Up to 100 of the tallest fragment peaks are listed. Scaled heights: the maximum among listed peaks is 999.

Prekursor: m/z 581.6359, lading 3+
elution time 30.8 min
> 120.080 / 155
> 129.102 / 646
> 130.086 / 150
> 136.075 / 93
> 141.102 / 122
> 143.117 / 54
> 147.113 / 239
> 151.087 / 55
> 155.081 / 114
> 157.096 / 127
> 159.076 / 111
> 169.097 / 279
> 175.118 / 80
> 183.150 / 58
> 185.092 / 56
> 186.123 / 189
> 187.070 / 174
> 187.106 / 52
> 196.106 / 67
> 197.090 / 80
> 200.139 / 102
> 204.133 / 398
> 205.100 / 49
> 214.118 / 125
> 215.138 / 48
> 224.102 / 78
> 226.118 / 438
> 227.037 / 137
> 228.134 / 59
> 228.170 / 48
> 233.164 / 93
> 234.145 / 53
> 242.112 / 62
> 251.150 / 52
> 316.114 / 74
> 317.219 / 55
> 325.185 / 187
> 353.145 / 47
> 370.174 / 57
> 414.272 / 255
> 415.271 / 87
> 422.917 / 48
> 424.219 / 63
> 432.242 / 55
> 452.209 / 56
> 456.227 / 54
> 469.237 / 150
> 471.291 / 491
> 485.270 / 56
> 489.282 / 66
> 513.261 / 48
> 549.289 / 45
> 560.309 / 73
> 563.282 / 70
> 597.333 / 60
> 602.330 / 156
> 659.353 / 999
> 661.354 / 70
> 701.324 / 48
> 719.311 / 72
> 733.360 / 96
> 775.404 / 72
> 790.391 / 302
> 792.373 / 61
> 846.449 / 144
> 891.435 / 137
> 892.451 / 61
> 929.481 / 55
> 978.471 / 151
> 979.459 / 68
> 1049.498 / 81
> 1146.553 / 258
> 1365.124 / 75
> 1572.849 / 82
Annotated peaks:
- 147.113: y1
- 204.133: y2
- 317.219: y3
- 414.272: y4
- 471.291: y5
- 602.330: y6
- 659.353: y7
- 790.391: y8
- 891.435: y9
- 978.471: y10
- 1049.498: y11
- 1146.553: y12
- 242.112: b2
- 370.174: b3
- 469.237: b4
- 597.333: b5
- 129.102: y1-H2O
- 130.086: y1-NH3
- 186.123: y2-H2O
- 187.106: y2-NH3
- 224.102: b2-H2O
- 353.145: b3-NH3
- 452.209: b4-NH3
- 214.118: a2
- 141.102: int PA-CO
- 155.081: int GP
- 159.076: int AS
- 169.097: int PA
- 200.139: int QV-CO
- 226.118: int PQ
- 228.134: int QV
- 228.170: int VK
- 325.185: int PQV
Putative IDs:
1. [Carbamidomethyl]-SPQVKPASTMGMGPLGK [75%]
Measured neutral mass: 1741.886 Da

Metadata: Species sampled: Homo sapiens. Experimental condition: strain: HepG2-NTCP-K7; material: cell extract; time: 5 min; extract: streptavidin bead pull-down, urea elution. Proteins were digested with trypsin. Fragment spectra were generated by HCD and measured on Orbitrap Exploris 480.